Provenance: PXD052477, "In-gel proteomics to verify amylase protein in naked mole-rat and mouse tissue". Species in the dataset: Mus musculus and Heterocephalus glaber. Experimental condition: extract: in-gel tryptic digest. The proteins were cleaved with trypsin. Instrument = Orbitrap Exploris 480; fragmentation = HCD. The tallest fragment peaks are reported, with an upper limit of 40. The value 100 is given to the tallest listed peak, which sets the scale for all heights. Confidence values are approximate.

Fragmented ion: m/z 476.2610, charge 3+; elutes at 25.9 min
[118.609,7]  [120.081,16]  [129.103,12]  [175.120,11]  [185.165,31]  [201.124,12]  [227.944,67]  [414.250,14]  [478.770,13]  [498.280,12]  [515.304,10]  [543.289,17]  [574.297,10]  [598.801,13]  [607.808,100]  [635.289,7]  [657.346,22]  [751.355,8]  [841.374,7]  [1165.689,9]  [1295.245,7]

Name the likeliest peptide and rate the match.
LVEEEVNVPSRR
Estimated confidence: very strong

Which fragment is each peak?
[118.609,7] [?]  [120.081,16] [?]  [129.103,12] [?]  [175.120,11] [y1]  [185.165,31] [a2]  [201.124,12] [?]  [227.944,67] [?]  [414.250,14] [y7²⁺]  [478.770,13] [y8²⁺]  [498.280,12] [y4-NH3]  [515.304,10] [y4]  [543.289,17] [y9²⁺]  [574.297,10] [?]  [598.801,13] [y10-H2O²⁺]  [607.808,100] [y10²⁺]  [635.289,7] [?]  [657.346,22] [y11²⁺]  [751.355,8] [?]  [841.374,7] [?]  [1165.689,9] [?]  [1295.245,7] [?]

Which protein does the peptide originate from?
Methionine adenosyltransferase 2 subunit beta (MAT2B, G5B242, Heterocephalus glaber), residues 19 to 30.

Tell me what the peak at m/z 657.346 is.
Peak at m/z 657.346, assigned y11²⁺: the last 11 residues (VEEEVNVPSRR), charge 2+.

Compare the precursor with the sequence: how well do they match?
The deviation from the calculated m/z of 476.2598 is +2.5 ppm.